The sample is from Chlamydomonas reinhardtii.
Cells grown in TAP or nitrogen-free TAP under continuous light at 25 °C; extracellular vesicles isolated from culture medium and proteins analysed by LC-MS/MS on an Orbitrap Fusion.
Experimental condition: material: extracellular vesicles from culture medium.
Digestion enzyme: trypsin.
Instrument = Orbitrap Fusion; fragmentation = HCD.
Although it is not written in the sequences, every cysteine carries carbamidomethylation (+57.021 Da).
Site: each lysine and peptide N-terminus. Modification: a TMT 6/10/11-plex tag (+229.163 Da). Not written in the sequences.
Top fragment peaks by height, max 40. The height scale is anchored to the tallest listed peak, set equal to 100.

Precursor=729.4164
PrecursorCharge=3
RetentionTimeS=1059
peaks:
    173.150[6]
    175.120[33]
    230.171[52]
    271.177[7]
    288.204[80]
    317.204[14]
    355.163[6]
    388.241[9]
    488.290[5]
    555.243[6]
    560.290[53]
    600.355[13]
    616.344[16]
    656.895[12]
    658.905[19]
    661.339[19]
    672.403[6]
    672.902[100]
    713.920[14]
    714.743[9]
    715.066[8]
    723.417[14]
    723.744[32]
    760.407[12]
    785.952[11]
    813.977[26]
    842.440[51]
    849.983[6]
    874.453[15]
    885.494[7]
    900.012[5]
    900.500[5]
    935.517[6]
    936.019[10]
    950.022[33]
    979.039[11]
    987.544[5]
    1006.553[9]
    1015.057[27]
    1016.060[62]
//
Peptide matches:
1. SAGDTVNIKPEQAELR [90%]
Mods: only the fixed ones | Elemental formula: C88[13C]8H162N24[15N]2O31 | Intensity explained: 81% | Bonds covered: 13 of 15 | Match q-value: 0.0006 | Specificity: one end was not made by the enzyme
What each peak is: 175.120 [y1], 230.171 [cleaved tag], 271.177 [y2-NH3], 288.204 [y2], 317.204 [b1], 355.163 [internal PEQ], 388.241 [b2], 488.290 [y4], 555.243 [internal PEQAE], 560.290 [b4], 600.355 [y8++], 616.344 [y5], 656.895 [y9++], 661.339 [b5], 672.902 [b9++], 713.920 [y10++], 723.417 [prec-H2O+++], 723.744 [prec-NH3+++], 760.407 [b6], 785.952 [b11++], 813.977 [y12++], 842.440 [y7], 849.983 [b12++], 874.453 [b7], 885.494 [b13++], 935.517 [y15++], 936.019 [y15++ iso1], 950.022 [b14++], 987.544 [b8], 1006.553 [b15++]